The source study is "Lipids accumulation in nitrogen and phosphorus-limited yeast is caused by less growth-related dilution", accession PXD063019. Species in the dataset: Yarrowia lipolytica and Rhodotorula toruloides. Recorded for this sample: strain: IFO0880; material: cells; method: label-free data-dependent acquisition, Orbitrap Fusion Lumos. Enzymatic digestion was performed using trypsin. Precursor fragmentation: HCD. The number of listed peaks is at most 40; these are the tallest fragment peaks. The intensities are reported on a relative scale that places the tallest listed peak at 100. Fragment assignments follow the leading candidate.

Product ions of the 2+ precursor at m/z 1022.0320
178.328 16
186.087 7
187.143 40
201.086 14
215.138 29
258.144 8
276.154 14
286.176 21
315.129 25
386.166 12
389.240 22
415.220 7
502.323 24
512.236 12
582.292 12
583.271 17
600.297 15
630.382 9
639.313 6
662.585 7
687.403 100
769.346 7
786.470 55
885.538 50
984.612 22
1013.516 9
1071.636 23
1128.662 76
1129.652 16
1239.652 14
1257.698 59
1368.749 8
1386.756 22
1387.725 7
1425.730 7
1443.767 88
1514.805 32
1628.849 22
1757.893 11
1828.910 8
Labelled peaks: 276.154 y2 | 389.240 y3 | 502.323 y4 | 630.382 y5 | 687.403 y6 | 786.470 y7 | 885.538 y8 | 984.612 y9 | 1071.636 y10 | 1128.662 y11 | 1257.698 y12 | 1386.756 y13 | 1443.767 y14 | 1514.805 y15 | 1628.849 y16 | 1757.893 y17 | 1828.910 y18 | 215.138 b2 | 286.176 b3 | 415.220 b4 | 600.297 b6 | 258.144 y2-H2O | 1368.749 y13-H2O | 512.236 b5-NH3 | 582.292 b6-H2O | 583.271 b6-NH3 | 639.313 b7-H2O | 187.143 a2 | 1013.516 p-NH3²⁺ | 186.087 int. NA | 201.086 int. AE | 315.129 int. AEN | 386.166 int. AENA
First choice: TIAENAGEEGSVVVGQLLEK [0.99]
Mods: none
Chemical formula: C87H147N23O33
Calculated monoisotopic mass: 2042.0532 Da
Precursor mass error: -1.8 ppm
Explained intensity: 92%
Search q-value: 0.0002
Measured neutral mass: 2042.049 Da
Stretches of unproven order: T1-I2, E19-K20